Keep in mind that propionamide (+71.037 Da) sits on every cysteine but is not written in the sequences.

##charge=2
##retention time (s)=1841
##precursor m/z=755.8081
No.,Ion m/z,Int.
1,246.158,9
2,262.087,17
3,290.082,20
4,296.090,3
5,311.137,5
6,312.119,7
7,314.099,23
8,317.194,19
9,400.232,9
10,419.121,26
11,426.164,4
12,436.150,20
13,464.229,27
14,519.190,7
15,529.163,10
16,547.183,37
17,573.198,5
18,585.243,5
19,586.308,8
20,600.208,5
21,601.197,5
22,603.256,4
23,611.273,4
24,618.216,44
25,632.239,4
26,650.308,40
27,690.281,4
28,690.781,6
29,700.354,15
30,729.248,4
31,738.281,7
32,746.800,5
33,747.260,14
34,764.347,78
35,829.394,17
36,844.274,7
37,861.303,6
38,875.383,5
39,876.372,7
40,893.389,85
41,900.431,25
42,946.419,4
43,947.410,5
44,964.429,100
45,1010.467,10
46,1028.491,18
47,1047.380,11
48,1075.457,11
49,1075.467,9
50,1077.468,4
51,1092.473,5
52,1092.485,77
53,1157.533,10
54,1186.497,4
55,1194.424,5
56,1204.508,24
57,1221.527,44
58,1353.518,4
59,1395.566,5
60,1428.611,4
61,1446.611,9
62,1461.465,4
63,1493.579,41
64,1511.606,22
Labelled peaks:
246.16  y(2)
317.19  y(3)
464.23  y(4)
650.31  y(5)
764.35  y(6)
893.39  y(7)
964.43  y(8)
1092.49  y(9)
1221.53  y(10)
611.27  y(10) 2+
1395.57  y(11)
290.08  b(2)
419.12  b(3)
547.18  b(4)
618.22  b(5)
747.26  b(6)
861.30  b(7)
1047.38  b(8)
1194.42  b(9)
400.23  y(4)-CH4SO
586.31  y(5)-CH4SO
700.35  y(6)-CH4SO
829.39  y(7)-CH4SO
875.38  y(7)-H2O
876.37  y(7)-NH3
900.43  y(8)-CH4SO
946.42  y(8)-H2O
947.41  y(8)-NH3
1028.49  y(9)-CH4SO
1075.47  y(9)-NH3
1157.53  y(10)-CH4SO
1204.51  y(10)-NH3
529.16  b(4)-H2O
600.21  b(5)-H2O
601.20  b(5)-NH3
729.25  b(6)-H2O
844.27  b(7)-NH3
262.09  a(2)
746.80  prec-H2O 2+
Proposed peptide: DCEQAENWM[Oxidation]AAR [near certain, 99%]
Mods: oxidation on M9; Chemical formula: C60H91N19O23S2; Calculated monoisotopic mass: 1509.5977 Da; Bond coverage: 10 of 11; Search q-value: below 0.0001; Source protein: Spectrin alpha chain, non-erythrocytic 1 (SPTAN1, Q13813)

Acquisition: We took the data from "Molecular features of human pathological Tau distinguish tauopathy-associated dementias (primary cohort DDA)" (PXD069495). The sample material stems from Homo sapiens. Recorded for this sample: material: cerebral cortex; clinical group: chronic traumatic encephalopathy; extract: sarkosyl-insoluble fraction. Digested with trypsin. Mass spectrometer used: timsTOF Pro.